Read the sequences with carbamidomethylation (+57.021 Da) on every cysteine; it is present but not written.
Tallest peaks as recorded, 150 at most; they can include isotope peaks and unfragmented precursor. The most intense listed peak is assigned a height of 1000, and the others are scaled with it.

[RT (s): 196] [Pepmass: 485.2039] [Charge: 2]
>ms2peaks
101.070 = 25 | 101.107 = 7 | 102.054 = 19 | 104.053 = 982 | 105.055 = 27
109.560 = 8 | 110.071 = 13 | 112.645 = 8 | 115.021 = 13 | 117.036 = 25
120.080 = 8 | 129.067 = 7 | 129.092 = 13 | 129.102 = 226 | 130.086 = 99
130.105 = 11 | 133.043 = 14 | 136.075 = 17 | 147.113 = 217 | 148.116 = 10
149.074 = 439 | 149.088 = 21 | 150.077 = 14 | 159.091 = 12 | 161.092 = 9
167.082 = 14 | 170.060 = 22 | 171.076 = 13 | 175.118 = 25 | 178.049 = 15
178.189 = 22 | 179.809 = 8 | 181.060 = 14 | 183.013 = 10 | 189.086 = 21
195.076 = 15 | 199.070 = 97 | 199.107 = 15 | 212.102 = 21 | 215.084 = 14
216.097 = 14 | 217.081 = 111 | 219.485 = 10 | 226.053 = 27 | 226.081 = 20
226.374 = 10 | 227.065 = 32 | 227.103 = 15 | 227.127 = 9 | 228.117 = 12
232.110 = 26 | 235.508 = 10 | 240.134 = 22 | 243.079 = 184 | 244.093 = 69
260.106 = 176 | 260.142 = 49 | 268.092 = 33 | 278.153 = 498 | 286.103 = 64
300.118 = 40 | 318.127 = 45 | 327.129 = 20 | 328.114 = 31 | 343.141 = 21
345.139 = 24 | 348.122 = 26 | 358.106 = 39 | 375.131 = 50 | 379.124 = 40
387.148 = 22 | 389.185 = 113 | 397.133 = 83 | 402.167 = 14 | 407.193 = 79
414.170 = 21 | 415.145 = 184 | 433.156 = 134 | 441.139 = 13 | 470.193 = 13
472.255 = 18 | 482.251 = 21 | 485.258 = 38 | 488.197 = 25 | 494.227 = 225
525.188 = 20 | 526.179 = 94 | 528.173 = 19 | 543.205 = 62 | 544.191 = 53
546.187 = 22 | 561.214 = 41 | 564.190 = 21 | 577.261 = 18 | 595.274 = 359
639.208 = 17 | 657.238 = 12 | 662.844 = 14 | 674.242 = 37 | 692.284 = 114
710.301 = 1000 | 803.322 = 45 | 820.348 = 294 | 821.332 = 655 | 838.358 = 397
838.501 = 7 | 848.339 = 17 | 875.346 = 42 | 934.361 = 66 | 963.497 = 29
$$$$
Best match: MQDTSEMK (confident)
Mods: none; Elemental formula: C37H64N10O16S2; Error: -1.1 ppm; Intensity explained: 75%; Backbone bonds with an ion: 7 of 7
Ions assigned:
| m/z | ion |
|---|---|
| 101.07 | immonium Q |
| 101.11 | immonium K |
| 102.05 | immonium E |
| 104.05 | immonium M |
| 105.06 | immonium M isotope |
| 129.10 | y1-H2O |
| 130.09 | y1-NH3 |
| 130.11 | y1-H2O isotope |
| 147.11 | y1 |
| 148.12 | y1 isotope |
| 161.09 | int. TS-CO |
| 171.08 | int. TS-H2O |
| 189.09 | int. TS |
| 199.07 | int. DT-H2O |
| 216.10 | int. QD-CO |
| 217.08 | int. DT |
| 232.11 | a2 |
| 243.08 | b2-NH3 |
| 244.09 | int. QD |
| 260.11 | b2 |
| 260.14 | y2-H2O |
| 278.15 | y2 |
| 300.12 | int. TSE-H2O |
| 318.13 | int. TSE |
| 327.13 | int. QDT-H2O |
| 345.14 | int. QDT |
| 348.12 | int. SEM |
| 358.11 | b3-NH3 |
| 375.13 | b3 |
| 389.19 | y3-H2O |
| 407.19 | y3 |
| 433.16 | int. DTSE |
| 494.23 | y4 |
| 546.19 | b5-NH3 |
| 577.26 | y5-H2O |
| 595.27 | y5 |
| 674.24 | b6-H2O |
| 692.28 | y6-H2O |
| 710.30 | y6 |
| 820.35 | y7-H2O |
| 821.33 | y7-NH3 |
| 838.36 | y7 |

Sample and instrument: For digestion, trypsin was used. MS/MS acquired on Orbitrap Fusion Lumos.